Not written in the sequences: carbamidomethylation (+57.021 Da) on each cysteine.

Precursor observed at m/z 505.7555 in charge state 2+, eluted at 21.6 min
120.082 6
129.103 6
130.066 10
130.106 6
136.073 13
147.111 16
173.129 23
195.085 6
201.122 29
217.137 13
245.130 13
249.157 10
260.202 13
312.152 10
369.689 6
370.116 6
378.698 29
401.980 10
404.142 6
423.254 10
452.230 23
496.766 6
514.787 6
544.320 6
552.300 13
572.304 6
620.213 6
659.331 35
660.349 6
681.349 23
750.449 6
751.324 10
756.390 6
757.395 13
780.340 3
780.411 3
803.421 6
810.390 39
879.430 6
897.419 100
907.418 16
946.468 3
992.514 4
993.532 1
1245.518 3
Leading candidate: ISEEEYIK [0.99]
Modifications: none; Formula: C45H71N9O17; Precursor error: -0.3 ppm; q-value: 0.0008; Measured neutral mass: 1009.496 Da
Peak annotations:
147.111: y1
423.254: y3
552.300: y4
681.349: y5
810.390: y6
897.419: y7
201.122: b2
751.324: b6
129.103: y1-H2O
312.152: b3-H2O
173.129: a2
136.073: imm(Y)

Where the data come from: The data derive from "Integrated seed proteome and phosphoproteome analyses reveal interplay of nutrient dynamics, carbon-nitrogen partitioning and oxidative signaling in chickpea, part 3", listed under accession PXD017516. The sample derives from Cicer arietinum. Protease: trypsin. The mass spectrometer was TripleTOF 6600.